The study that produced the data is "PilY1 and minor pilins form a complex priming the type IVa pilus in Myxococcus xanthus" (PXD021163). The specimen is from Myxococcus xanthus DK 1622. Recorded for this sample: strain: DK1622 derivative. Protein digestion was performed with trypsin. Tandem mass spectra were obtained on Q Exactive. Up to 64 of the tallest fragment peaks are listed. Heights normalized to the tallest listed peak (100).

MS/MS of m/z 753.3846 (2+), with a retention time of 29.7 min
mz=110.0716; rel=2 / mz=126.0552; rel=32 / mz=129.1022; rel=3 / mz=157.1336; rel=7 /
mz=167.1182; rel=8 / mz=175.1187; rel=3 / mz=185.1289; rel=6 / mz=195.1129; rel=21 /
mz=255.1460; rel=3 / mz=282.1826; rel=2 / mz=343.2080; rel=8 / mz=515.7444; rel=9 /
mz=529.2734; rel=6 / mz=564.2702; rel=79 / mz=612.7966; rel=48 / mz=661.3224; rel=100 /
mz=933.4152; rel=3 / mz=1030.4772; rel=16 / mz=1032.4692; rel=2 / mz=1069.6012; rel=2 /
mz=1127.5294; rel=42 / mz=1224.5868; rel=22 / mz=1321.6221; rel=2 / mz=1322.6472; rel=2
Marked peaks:
* 175.1187 = y1 +R
* 343.2080 = y3 +AP
* 529.2734 = y5 +GE
* 933.4152 = y9
* 1030.4772 = y10 +P
* 515.7444 = y10^2+
* 1127.5294 = y11 +P
* 564.2702 = y11^2+
* 1224.5868 = y12 +P
* 612.7966 = y12^2+
* 1321.6221 = y13 +P
* 661.3224 = y13^2+
* 185.1289 = b2 +AL
* 282.1826 = b3 +P
* 255.1460 = y2-17
* 167.1182 = b2-18
* 157.1336 = a2
* 195.1129 = int. PP
Candidate: ALPPPPSSTEGEAPR
Conf.: 99%
Modifications: none; Calculated monoisotopic mass: 1504.7522 Da; Mass error: +1.6 ppm; Bond coverage: 8 of 14; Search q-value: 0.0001; From protein: Non-ribosomal peptide synthase (MXAN_4601, Q1D3K4); Residues: 1650-1664; Precursor neutral mass: 1504.755 Da; Order not fixed by the main ion series: A1-L2, S7-E10, G11-E12, A13-P14